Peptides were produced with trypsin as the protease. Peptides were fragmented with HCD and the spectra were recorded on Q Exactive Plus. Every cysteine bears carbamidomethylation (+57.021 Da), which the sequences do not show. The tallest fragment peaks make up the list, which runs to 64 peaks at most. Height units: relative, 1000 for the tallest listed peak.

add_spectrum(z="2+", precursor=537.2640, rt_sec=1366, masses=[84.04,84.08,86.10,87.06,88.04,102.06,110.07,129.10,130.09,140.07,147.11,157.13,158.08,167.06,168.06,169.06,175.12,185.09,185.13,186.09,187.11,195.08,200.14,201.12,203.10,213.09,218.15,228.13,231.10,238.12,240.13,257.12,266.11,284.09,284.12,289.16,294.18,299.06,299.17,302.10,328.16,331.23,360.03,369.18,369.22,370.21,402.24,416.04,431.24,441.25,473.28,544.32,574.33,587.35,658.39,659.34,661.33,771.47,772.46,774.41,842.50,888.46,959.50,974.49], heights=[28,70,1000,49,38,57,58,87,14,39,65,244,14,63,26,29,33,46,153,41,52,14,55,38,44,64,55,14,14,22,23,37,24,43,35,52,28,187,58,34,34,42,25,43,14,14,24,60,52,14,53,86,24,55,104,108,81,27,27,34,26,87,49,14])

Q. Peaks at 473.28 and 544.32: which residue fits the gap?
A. They sit 71.04 apart, and that matches alanine (A) (residue mass 71.04).

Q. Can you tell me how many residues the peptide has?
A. Peptide length = 11 residues.

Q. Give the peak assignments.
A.
175.12	y(1) +R
289.16	y(3) +GG
402.24	y(4) +I
473.28	y(5) +A
544.32	y(6) +A
659.34	y(7) +D
302.10	b(3) +EGD
169.06	b(2)-18
284.09	b(3)-18
102.06	a(1)
228.13	IGG internal
84.04	immonium E-18
86.10	immonium L/I
88.04	immonium D

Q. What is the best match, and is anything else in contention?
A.
#1 EGDIDAAIGGR	secure
Another precursor seems to contribute: IANLTEHFK [z=2] - y(1) 147.11, b(2) 185.13, y(2) 294.18, b(3) 299.17, y(3) 431.24, y(5) 661.33, y(7) 888.46, y(8) 959.50